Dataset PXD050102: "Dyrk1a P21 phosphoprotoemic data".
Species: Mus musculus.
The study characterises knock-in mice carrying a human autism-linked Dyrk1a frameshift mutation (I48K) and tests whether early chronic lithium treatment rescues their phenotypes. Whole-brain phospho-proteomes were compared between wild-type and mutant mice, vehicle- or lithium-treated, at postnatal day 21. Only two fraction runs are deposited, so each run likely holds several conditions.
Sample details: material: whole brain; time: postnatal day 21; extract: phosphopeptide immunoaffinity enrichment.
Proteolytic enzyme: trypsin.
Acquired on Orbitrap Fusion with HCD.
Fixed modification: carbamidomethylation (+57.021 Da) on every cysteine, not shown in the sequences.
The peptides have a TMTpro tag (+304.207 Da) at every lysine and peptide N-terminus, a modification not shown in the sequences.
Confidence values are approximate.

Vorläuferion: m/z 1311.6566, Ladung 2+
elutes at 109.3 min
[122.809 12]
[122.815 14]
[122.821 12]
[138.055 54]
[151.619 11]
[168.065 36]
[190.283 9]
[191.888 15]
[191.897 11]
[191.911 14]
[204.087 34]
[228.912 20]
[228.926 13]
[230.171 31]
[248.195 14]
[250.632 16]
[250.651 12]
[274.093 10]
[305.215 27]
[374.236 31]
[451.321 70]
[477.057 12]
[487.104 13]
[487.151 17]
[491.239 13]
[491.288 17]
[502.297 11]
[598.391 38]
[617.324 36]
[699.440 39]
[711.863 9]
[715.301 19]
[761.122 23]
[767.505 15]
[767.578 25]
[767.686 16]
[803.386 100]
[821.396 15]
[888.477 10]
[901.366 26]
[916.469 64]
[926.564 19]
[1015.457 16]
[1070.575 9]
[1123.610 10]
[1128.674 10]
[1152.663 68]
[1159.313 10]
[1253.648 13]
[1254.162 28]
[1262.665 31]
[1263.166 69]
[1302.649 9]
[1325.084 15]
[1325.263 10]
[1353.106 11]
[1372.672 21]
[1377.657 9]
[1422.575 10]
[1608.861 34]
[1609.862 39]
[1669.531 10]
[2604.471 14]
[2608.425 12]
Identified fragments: 305.215 -> tag ion | 451.321 -> y1 | 502.297 -> b2-H3PO4 | 598.391 -> y2 | 617.324 -> b3-H3PO4 | 699.440 -> y3 | 715.301 -> b3 | 803.386 -> b5-H3PO4 | 901.366 -> b5 | 916.469 -> b6-H3PO4 | 926.564 -> y5 | 1152.663 -> y7 | 1262.665 -> p-H3PO4²⁺ | 1263.166 -> p-H3PO4²⁺ iso1 | 1302.649 -> p-H2O²⁺ | 1372.672 -> b12-H3PO4 | 1608.861 -> y13 | 1609.862 -> y13 iso1
Proposed sequence: S[Phospho]QDADLPGSSGAPENLTFK
Estimated probability: 99%
Competing matches: n/a
Elemental formula: C98[13C]14H179N24[15N]4O41P | Theoretical neutral mass: 2621.2871 Da | Mass error: +4.4 ppm | Share of listed intensity explained: 49% | Cleavages seen: 8 of 18 | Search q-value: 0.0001 | Measured neutral mass: 2621.299 Da